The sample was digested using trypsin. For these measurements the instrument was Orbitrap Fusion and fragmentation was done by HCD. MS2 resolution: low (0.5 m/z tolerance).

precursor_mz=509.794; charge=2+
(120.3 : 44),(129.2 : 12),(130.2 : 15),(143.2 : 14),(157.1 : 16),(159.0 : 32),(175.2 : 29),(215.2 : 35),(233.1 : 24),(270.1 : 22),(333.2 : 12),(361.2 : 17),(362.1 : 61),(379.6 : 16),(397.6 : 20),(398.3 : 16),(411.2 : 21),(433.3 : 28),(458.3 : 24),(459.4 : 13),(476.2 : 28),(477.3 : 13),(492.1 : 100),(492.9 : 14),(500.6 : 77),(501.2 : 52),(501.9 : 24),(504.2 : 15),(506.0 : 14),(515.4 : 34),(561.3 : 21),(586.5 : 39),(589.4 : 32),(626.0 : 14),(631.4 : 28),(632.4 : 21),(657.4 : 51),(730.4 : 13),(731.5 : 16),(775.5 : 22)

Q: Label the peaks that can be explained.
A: 175.2: y1; 458.3: y4; 515.4: y5; 586.5: y6; 657.4: y7; 362.1: b3; 433.3: b4; 504.2: b5; 561.3: b6; 731.5: b8; 157.1: y1-H2O; 500.6: parent-H2O++

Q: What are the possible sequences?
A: [Gln->pyro-Glu]-QLHAAGLGLR, near certain

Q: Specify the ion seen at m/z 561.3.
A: Assignment for m/z 561.3: b6, i.e. the first 6 residues (QLHAAG), charge 1+.